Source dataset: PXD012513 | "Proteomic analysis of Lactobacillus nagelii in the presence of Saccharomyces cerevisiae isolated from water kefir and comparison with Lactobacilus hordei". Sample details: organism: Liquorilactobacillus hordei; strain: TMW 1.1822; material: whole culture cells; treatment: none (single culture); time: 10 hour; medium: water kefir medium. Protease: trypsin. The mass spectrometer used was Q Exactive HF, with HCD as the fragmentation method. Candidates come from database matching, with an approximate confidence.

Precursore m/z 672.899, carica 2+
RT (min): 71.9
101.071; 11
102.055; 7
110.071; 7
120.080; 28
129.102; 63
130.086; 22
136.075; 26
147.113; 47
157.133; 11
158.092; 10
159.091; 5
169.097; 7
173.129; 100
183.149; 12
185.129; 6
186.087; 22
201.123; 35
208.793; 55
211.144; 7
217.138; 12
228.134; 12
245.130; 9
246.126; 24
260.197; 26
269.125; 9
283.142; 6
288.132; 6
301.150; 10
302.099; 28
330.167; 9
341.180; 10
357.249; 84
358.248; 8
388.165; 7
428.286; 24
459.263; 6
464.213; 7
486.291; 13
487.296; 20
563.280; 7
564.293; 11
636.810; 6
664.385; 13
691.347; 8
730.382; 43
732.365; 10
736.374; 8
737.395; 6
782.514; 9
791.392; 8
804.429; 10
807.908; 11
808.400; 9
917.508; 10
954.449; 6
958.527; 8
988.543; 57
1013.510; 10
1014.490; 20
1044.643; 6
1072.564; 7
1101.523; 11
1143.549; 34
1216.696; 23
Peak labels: 147.113 = y1, 260.197 = y2, 357.249 = y3, 428.286 = y4, 782.514 = y7, 1044.643 = y9, 1216.696 = y11, 301.150 = b3, 464.213 = b4, 563.280 = b5, 691.347 = b6, 804.429 = b7, 917.508 = b8, 459.263 = b8++, 988.543 = b9, 129.102 = y1-H2O, 130.086 = y1-NH3, 169.097 = b2-NH3, 283.142 = b3-H2O, 664.385 = precursor-NH3++, 101.071 = immonium Q, 136.075 = immonium Y
Peptide matches:
#1 KGDYVQIIAPIK - firm
Modifications: none
Formula: C63H105N15O17
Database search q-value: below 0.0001
Protein: Peptidase S41 (BSQ49_06310, A0A3Q8C9M8)
Species: Liquorilactobacillus hordei
Observed mass: 1343.783 Da
Residues whose order the peaks leave open: G2-D3